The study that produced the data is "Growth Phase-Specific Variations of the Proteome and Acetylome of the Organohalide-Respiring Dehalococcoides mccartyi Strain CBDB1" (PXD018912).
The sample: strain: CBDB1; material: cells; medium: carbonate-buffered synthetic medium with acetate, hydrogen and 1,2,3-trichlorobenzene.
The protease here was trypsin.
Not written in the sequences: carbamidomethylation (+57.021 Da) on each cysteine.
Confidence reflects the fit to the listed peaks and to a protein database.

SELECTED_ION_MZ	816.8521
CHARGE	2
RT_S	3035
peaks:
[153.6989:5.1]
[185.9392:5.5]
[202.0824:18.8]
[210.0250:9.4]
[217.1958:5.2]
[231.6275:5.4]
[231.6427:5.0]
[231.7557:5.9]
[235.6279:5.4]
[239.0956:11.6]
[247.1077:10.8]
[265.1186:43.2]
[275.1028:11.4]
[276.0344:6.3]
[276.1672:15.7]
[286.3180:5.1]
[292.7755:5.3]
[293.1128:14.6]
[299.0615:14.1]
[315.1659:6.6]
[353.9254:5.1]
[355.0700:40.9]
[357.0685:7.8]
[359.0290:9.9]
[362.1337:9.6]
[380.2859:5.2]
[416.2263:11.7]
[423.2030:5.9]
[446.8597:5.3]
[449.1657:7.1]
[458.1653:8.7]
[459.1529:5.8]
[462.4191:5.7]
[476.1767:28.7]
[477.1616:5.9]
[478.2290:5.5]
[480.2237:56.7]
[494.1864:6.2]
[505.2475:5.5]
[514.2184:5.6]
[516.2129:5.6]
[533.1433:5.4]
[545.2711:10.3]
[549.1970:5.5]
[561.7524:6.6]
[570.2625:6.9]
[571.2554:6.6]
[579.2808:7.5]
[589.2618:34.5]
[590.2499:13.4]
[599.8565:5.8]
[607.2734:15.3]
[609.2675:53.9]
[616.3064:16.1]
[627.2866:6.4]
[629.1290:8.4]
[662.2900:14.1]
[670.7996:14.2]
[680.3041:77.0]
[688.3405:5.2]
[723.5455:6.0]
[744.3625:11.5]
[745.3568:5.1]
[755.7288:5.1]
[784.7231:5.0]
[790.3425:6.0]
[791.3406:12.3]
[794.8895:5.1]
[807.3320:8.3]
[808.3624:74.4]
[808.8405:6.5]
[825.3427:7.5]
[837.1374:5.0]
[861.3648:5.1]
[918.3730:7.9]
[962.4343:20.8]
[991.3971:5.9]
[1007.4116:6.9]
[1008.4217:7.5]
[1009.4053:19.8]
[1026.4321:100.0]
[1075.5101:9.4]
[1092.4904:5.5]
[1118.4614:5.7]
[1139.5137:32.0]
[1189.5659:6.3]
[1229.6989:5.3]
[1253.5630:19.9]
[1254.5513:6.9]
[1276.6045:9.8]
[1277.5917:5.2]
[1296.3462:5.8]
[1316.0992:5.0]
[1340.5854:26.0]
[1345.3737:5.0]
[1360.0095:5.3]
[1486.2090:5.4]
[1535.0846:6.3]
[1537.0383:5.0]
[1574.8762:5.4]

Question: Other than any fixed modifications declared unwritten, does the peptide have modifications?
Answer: Yes, the peptide has dioxidation on W6 and oxidation on M11.

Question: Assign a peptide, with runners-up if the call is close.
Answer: EYSNLW[+31.9898]QAEGM[+15.9949]TR, 0.90

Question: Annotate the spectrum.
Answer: 202.0824 int. SN, 265.1186 a2, 275.1028 b2-H2O, 276.1672 y2, 293.1128 b2, 315.1659 int. SNL, 362.1337 b3-H2O, 416.2263 y4-CH4SO, 423.2030 y3, 476.1767 b4-H2O, 477.1616 b4-NH3, 478.2290 int. YSNL, 480.2237 y4, 494.1864 b4, 545.2711 y5-CH4SO, 561.7524 y9-NH3²⁺, 570.2625 y9²⁺, 579.2808 a5, 589.2618 b5-H2O, 590.2499 b5-NH3, 607.2734 b5, 609.2675 y5, 616.3064 y6-CH4SO, 627.2866 y10²⁺, 662.2900 y6-H2O, 670.7996 y11²⁺, 680.3041 y6, 744.3625 y7-CH4SO, 791.3406 y7-NH3, 807.3320 b6-H2O, 808.3624 y7, 825.3427 b6, 962.4343 y8-CH4SO, 1007.4116 b8-NH3, 1008.4217 y8-H2O, 1009.4053 y8-NH3, 1026.4321 y8, 1139.5137 y9, 1189.5659 y10-CH4SO, 1253.5630 y10, 1340.5854 y11

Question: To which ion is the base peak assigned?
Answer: m/z 1026.4321: y8, the last 8 residues (WQAEGMTR), charge 1+.

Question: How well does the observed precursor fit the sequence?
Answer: m/z (calc) = 816.8516; error = +0.6 ppm.

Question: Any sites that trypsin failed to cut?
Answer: None were missed.